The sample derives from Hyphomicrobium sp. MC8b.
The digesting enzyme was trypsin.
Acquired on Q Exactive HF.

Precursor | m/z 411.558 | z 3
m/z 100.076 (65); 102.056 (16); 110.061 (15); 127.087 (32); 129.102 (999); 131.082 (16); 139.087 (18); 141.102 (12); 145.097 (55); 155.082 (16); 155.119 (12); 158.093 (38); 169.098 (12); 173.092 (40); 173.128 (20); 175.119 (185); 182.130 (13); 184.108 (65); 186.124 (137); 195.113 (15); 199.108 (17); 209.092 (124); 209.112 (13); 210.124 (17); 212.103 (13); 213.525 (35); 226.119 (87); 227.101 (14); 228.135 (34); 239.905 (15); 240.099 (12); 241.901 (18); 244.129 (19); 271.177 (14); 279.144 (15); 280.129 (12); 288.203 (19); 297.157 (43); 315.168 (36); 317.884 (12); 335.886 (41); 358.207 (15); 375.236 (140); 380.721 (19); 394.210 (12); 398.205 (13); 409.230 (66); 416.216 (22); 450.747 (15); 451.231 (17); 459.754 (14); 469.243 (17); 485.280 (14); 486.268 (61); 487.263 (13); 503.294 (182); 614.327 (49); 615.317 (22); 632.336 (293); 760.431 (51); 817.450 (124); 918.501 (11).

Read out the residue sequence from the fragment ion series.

The uncharged mass of the precursor at m/z 411.558 (3+) is 1231.652 Da.

y series from the C-terminal end, starting value H2O + H+ (19.018):
y1 175.119: +156.101 = R
y2 288.203: +113.084 = L/I
y3 375.236: +87.033 = S
y4 503.294: +128.058 = Q
y5 632.336: +129.042 = E
y6 760.431: +128.095 = K
y7 817.450: +57.019 = G
y8 918.501: +101.051 = T
MH+ minus the last y ion: 314.16 = a gap, perhaps K + W

For the b series, read from the N-terminus and start from a proton (1.007):
b2 244.129: +243.122 = a gap, perhaps D + K, or R + S
b3 315.168: +71.039 = A
b4 416.216: +101.048 = T

Combined: <243.122>ATGKEQSLR. These steps give only the mass of each gap. Any L could be I.

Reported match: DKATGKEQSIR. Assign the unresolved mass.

Gap 243.122 -> DK (243.122)
Calculated mass 1231.652 Da; observed 1231.652 Da.

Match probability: 0.98
What each peak is:
* 102.056 = imm(E)
* 145.097 = int(AT-CO)
* 155.082 = int(AT-H2O)
* 158.093 = y1-NH3
* 173.092 = int(AT)
* 175.119 = y1
* 186.124 = int(GK)
* 226.119 = b2-H2O
* 227.101 = b2-NH3
* 244.129 = b2
* 271.177 = y2-NH3
* 288.203 = y2
* 297.157 = b3-H2O
* 315.168 = b3
* 358.207 = y3-NH3
* 375.236 = y3
* 380.721 = y6++
* 398.205 = b4-H2O
* 409.230 = y7++
* 416.216 = b4
* 450.747 = y8-H2O++
* 459.754 = y8++
* 485.280 = y4-H2O
* 486.268 = y4-NH3
* 503.294 = y4
* 614.327 = y5-H2O
* 632.336 = y5
* 760.431 = y6
* 817.450 = y7
* 918.501 = y8